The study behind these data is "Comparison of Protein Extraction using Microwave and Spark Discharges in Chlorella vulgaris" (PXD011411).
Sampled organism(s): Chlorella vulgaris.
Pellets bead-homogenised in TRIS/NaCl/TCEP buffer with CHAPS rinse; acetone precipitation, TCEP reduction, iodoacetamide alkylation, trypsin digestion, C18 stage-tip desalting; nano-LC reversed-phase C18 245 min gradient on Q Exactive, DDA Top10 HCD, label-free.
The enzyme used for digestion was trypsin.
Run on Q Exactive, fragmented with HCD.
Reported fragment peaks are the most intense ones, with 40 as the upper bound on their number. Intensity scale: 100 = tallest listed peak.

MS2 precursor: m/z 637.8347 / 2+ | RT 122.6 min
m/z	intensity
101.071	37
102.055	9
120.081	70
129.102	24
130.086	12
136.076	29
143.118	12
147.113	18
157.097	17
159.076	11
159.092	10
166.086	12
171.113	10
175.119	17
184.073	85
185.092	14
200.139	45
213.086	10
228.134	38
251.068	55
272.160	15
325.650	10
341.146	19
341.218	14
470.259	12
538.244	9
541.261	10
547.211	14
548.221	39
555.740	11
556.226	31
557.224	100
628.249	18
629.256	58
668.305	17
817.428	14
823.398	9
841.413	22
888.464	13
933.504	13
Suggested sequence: [+57.0215]-AVIESPDQLVF
Confidence: tentative
Labelled peaks:
y1: 166.09
b2: 228.13
b3: 341.22
b4: 470.26
a1: 101.07
a2: 200.14
internal-PDQ: 341.15
imm(E): 102.06
imm(F): 120.08